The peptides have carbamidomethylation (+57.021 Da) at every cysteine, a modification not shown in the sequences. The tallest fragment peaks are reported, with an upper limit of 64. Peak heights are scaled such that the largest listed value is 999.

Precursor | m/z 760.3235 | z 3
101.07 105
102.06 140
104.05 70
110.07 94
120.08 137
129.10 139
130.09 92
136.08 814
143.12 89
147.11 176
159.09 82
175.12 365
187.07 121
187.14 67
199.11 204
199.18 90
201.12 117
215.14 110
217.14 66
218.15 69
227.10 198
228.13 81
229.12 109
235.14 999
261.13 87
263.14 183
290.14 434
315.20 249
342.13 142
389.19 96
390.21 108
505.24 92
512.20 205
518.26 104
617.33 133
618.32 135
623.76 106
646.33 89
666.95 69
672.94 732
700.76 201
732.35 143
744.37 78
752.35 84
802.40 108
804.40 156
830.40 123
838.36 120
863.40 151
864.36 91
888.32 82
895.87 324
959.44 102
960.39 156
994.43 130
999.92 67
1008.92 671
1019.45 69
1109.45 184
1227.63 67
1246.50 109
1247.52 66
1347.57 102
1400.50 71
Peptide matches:
1. YVPEDAQETHDMMDVLDDR - 99%
Monoisotopic mass: 2277.9518 Da; Precursor mass error: -1.4 ppm; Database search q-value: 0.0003; Residues the ladder does not order: Y1-V2, A6-E8, L16-D17
Peak assignments: y1 (175.12), y2 (290.14), y4 (518.26), y5 (617.33), y6 (732.35), y7 (863.40), y8 (994.43), y9 (1109.45), y10 (1246.50), y10^2 (623.76), y11 (1347.57), y14^2 (838.36), y15^2 (895.87), y16^2 (960.39), y17^2 (1008.92), y17^3 (672.94), b2 (263.14), y17-H2O^2 (999.92), a2 (235.14), internal DA (187.07), internal PE-CO (199.11), internal LD-CO (201.12), internal PE (227.10), internal LD (229.12), Q immonium (101.07), E immonium (102.06), M immonium (104.05), H immonium (110.07), Y immonium (136.08)

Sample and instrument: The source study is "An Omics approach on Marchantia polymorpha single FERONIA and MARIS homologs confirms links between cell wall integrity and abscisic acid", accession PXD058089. The sample under study is from Marchantia polymorpha. Recorded for this sample: run type: fraction series; material: thallus with rhizoids; pooled conditions: Tak-1, Tak-2, Mpfer-1, Mpmri-1; extract: strong cation exchange fractionation; fraction: SCX fraction 5. Digestion enzyme: trypsin. Tandem mass spectra were obtained on Q Exactive Plus by means of HCD fragmentation.